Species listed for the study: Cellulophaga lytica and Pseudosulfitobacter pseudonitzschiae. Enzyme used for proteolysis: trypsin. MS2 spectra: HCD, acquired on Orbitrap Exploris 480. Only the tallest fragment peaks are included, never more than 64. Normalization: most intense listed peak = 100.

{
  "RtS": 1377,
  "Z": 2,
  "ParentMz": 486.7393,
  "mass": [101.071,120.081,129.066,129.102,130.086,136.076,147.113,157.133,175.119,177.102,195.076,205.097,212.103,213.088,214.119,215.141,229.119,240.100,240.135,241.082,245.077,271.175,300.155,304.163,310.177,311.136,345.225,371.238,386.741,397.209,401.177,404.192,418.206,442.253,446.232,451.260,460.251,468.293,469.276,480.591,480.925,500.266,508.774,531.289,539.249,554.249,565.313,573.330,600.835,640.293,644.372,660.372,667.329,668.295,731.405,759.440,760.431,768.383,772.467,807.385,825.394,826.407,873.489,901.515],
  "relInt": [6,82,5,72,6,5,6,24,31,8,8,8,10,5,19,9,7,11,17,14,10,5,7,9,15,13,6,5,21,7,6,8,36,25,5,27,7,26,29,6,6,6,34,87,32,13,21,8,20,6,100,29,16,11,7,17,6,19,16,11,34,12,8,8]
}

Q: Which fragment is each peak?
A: 120.081 imm(F), 129.102 y1-H2O, 825.394 y7, 768.383 y6, 667.329 y5, 310.177 y2, 554.249 y4, 807.385 y7-H2O, 177.102 a2, 404.192 y7-H2O(2+), 205.097 b2, 147.113 y1, 130.086 y1-NH3, 136.076 imm(Y)

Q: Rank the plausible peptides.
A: FGTLDEYK (confidence 99%)
Likely interfering peptide: VNVSLDVAR, charge 2, m/z 486.78; its peaks: 175.119 y1, 214.119 b2, 345.225 y3, 460.251 y4, 660.372 y6, 759.440 y7